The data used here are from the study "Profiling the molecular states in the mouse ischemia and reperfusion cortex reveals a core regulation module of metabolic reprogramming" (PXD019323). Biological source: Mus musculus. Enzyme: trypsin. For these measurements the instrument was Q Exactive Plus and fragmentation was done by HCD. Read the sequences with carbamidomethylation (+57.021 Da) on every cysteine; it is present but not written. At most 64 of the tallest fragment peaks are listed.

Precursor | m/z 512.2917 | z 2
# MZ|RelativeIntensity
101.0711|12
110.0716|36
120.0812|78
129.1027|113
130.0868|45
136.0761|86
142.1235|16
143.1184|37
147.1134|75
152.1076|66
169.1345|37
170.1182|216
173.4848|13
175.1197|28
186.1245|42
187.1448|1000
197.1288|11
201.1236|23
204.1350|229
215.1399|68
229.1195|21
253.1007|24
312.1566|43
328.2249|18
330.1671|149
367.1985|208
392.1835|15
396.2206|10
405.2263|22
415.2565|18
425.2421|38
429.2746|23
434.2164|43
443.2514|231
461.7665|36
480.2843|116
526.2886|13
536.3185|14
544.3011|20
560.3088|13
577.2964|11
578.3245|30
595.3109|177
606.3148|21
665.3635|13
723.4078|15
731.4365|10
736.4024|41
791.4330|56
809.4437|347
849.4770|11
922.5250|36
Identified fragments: 147.1134 -> y1, 204.1350 -> y2, 367.1985 -> y3, 480.2843 -> y4, 595.3109 -> y5, 809.4437 -> y6, 405.2263 -> y6^2, 922.5250 -> y7, 461.7665 -> y7^2, 215.1399 -> b2, 429.2746 -> b3, 544.3011 -> b4, 129.1027 -> y1-H2O, 130.0868 -> y1-NH3, 186.1245 -> y2-H2O, 577.2964 -> y5-H2O, 791.4330 -> y6-H2O, 396.2206 -> y6-H2O^2, 197.1288 -> b2-H2O, 526.2886 -> b4-H2O, 187.1448 -> a2, 201.1236 -> internal DL-CO, 229.1195 -> internal DL, 328.2249 -> internal LK[+86.0368], 330.1671 -> internal K[+86.0368]D, 392.1835 -> internal DLY, 443.2514 -> internal LK[+86.0368]D, 606.3148 -> internal K[+86.0368]DLY, 136.0761 -> Y immonium
Rank 1: TLK[+86.0368]DLYGK (confidence 0.90)
Modified residues: hydroxyisobutyrylation on K3
Formula: C47H78N10O15
Calculated monoisotopic mass: 1022.5648 Da
Error: +3.9 ppm
Cleavages seen: 7 of 7
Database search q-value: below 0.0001
Taxon: Mus musculus
Precursor neutral mass: 1022.569 Da
Residues whose order the peaks leave open: none